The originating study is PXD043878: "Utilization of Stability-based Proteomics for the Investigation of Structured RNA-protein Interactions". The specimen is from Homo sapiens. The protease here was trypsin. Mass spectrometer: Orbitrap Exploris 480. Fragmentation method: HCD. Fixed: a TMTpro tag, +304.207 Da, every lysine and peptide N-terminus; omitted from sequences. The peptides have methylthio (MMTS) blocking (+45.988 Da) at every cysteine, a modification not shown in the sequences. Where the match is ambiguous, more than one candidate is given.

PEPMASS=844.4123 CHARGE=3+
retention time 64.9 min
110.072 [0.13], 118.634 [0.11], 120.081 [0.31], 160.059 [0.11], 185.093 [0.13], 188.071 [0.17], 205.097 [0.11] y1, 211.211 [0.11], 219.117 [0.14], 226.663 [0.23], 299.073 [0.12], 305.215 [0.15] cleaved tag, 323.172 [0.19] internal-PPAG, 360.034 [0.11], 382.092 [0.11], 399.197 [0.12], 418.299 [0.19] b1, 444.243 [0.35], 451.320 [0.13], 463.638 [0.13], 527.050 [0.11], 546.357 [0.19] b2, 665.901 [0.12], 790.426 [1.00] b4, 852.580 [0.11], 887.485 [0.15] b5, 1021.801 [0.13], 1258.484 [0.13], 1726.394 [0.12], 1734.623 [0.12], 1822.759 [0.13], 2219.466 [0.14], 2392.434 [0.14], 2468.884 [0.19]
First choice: LQEDPPAGVSGAPSENNIM[Oxidation]VW 90%
Modified residues: oxidation on M19 | Molecular formula: C104[13C]7H172N26[15N]2O37S | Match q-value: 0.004 | Protein match: Ubiquitin-conjugating enzyme E2 A (UBE2A, P49459) | Position in protein: 16-36 | Organism: Homo sapiens | Termini: one end was not made by the enzyme | Order taken from the database: E3-D4, P6-V20